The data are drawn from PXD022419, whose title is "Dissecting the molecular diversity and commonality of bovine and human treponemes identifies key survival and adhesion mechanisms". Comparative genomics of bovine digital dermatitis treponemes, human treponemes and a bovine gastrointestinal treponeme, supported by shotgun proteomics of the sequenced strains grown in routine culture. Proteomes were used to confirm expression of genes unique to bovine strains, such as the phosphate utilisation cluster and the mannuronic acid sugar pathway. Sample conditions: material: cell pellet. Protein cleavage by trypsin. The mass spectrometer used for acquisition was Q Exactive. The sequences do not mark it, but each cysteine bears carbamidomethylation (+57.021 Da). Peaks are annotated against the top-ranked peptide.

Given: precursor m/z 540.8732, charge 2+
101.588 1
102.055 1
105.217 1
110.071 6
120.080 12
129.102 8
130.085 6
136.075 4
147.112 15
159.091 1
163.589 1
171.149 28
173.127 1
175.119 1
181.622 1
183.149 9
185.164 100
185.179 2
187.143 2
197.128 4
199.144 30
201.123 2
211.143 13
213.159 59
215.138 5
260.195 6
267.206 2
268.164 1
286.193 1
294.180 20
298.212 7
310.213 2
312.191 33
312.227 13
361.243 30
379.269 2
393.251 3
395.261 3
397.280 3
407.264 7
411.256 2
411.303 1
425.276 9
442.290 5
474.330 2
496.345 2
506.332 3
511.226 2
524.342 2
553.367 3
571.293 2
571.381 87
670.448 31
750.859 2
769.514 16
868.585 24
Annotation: y(1) +K (147.112); y(2) +L (260.195); y(3) +T (361.243); y(4) +I (474.330); y(5) +P (571.381); y(5) 2+ (286.193); y(6) +V (670.448); y(7) +V (769.514); y(8) +V (868.585); b(2) +LV (213.159); b(3) +V (312.227); y(1)-H2O (129.102); y(1)-NH3 (130.085); y(5)-H2O (553.367); a(2) (185.164); internal VV-CO (171.149); internal PI-CO (183.149); internal IT-CO (187.143); internal VP (197.128); internal VV (199.144); internal PI (211.143); internal IT (215.138); internal PIT-H2O (294.180); internal VVV (298.212); internal VPI (310.213); internal PIT (312.191); internal VVVP (395.261); internal VVVV (397.280); internal VPIT (411.256); internal PITL (425.276)
Potential peptides:
  LVVVVPITLK, probability 0.99
Chemical formula: C53H97N11O12
Monoisotopic mass: 1079.7318 Da
Mass error: +0.0 ppm
Matched intensity: 89%
Bonds covered: 8 of 9
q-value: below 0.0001
Neutral mass: 1079.732 Da